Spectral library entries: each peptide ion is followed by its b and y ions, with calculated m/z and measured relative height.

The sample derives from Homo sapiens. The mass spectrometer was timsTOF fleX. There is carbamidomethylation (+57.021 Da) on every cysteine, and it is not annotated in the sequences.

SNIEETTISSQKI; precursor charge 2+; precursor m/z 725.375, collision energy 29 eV
202.08 100 b2
260.20 77 y2
315.17 81 b3
388.26 44 y3
444.21 59 b4
475.29 80 y4
562.32 66 y5
573.25 62 b5
674.30 50 b6
675.40 74 y6
775.35 36 b7
776.45 27 y7
877.50 32 y8
888.43 8 b8
975.46 21 b9
1006.54 28 y9
1135.58 49 y10
1248.67 57 y11

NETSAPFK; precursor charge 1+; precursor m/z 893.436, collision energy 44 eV
345.14 99 b3
391.23 100 y3
503.21 90 b5
650.35 100 y6
779.39 84 y7

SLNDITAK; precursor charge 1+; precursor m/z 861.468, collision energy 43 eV
319.20 63 y3
430.19 91 b4
432.28 72 y4
547.31 80 y5
661.35 68 y6
715.36 100 b7

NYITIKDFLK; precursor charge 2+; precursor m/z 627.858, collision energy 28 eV
522.29 100 y4
605.33 54 b5
864.52 60 y7
977.60 66 y8
995.52 55 b8
1108.60 76 b9

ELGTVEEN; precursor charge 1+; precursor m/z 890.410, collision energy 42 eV
243.13 99 b2
391.15 100 y3
401.20 56 b4
490.21 82 y4
500.27 99 b5
629.31 79 b6
648.28 100 y6
758.36 89 b7

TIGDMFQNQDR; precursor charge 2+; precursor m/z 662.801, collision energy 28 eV
215.14 15 b2
272.16 15 b3
290.15 6 y2
387.19 9 b4
418.20 10 y3
518.23 14 b5
532.25 42 y4
660.31 61 y5
665.30 15 b6
793.35 6 b7
807.37 58 y6
907.40 3 b8
938.41 24 y7
1035.46 10 b9
1053.44 18 y8
1110.46 100 y9
1150.48 8 b10
1223.55 6 y10

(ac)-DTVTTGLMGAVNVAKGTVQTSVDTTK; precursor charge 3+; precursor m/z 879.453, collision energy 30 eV
859.97 14 y17++
879.44 100 y8
879.46 21 b18++
1010.54 14 y20++
1039.05 6 y21++

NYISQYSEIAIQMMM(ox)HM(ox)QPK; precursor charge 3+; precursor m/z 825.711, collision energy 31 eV
278.11 44 b2
391.20 95 b3
478.23 79 b4
689.31 57 y11++
769.35 13 b6
810.37 66 y13++
853.89 75 y14++
856.38 56 b7
935.42 36 y15++
985.43 16 b8
999.45 44 y16++
1042.97 84 y17++
1098.51 13 b9
1099.51 100 y18++
1282.63 49 b11

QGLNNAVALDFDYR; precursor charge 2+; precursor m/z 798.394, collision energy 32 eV
453.21 82 y3
527.26 23 b5
600.28 100 y4
697.36 88 b7
715.30 14 y5
828.39 43 y6
899.43 24 y7
996.51 60 b10
998.49 79 y8
1069.53 66 y9
1183.57 64 y10
1258.61 73 b12
1297.62 21 y11

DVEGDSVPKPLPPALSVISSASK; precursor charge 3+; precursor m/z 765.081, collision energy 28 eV
516.19 100 b5
569.29 56 b11++
578.83 82 y12++
592.33 77 y6
603.23 48 b6
702.29 46 b7
796.47 58 y16++
799.35 54 b8
801.92 80 b16++
947.04 79 y19++
1137.58 64 b11
1234.63 8 b12